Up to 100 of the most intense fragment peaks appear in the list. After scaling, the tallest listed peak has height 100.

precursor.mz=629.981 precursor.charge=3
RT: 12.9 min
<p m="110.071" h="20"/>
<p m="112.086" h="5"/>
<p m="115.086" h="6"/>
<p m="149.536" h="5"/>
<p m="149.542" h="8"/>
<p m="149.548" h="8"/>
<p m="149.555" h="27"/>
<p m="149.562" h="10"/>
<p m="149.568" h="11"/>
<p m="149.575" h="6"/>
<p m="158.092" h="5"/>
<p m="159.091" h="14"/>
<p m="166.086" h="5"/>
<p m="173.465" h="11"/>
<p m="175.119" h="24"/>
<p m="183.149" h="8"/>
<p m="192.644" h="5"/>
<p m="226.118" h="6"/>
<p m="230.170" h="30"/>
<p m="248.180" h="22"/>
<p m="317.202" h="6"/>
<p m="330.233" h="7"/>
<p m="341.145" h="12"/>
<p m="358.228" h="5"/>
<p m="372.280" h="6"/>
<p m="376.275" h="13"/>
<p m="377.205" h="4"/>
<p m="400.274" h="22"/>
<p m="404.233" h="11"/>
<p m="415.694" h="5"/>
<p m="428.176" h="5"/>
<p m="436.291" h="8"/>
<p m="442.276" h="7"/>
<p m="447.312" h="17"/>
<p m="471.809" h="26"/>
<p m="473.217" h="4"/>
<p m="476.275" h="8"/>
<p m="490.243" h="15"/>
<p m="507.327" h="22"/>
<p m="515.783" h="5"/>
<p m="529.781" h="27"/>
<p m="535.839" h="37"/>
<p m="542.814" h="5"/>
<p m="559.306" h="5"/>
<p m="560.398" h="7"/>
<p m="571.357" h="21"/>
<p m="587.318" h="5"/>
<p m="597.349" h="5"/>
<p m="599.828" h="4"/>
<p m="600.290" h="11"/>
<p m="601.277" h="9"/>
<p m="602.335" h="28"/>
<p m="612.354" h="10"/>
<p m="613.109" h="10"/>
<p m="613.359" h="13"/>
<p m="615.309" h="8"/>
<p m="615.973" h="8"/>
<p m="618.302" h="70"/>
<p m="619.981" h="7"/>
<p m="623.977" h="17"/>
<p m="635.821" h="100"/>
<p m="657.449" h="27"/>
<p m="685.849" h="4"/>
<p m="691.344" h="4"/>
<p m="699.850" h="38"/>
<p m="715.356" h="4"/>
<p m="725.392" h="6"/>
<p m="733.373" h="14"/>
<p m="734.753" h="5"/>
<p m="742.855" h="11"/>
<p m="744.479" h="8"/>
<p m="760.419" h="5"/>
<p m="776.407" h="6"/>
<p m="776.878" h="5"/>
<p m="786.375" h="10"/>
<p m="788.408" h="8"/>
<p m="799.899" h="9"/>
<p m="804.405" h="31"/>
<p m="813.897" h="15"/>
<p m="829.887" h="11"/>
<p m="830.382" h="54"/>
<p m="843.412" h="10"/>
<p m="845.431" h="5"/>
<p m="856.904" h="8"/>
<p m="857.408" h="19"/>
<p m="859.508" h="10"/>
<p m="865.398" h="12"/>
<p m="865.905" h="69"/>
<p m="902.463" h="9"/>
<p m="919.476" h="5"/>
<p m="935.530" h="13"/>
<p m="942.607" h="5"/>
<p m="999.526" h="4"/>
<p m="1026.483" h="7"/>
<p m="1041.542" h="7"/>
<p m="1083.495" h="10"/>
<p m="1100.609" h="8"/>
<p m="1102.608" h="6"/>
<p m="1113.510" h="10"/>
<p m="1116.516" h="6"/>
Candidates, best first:
1) [+229.1629]-SSPTWGGRPDQPMSR 99%
Molecular formula: C77[13C]4H127N24[15N]O25S
Calculated mass: 1886.9260 Da
Cleavages seen: 10 of 14
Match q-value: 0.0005
From protein: Alpha,alpha-trehalose phosphate synthase subunit-like protein (CTHT_0055710, G0SC30)
Taxon: Chaetomium thermophilum
Interpreted peaks: b10++ at 635.82; y5 at 618.30; y7 at 830.38; b11++ at 699.85; intact tag at 230.17; b4 at 602.34; b8++ at 529.78; y1 at 175.12; b14++ at 857.41; parent-H2O+++ at 623.98; y4 at 490.24; b13++ at 813.90; immonium W at 159.09; PDQ internal at 341.15; b2 at 404.23; y5-H2O at 600.29; y13++ at 742.86; y10-NH3 at 1083.50; y14++ at 786.38; y5-NH3 at 601.28; b5 at 788.41; y9-NH3 at 1026.48; QP internal at 226.12; b1 at 317.20; y7++ at 415.69; a5 at 760.42; b6 at 845.43; y1-NH3 at 158.09; immonium R-NH3 at 112.09; y4-NH3 at 473.22; b11-NH3++ at 691.34

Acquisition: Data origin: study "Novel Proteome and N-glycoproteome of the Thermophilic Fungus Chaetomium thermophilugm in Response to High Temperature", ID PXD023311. Species: Thermochaetoides thermophila. Proteins were proteolysed with trypsin. Which instrument and fragmentation? Q Exactive Plus and HCD.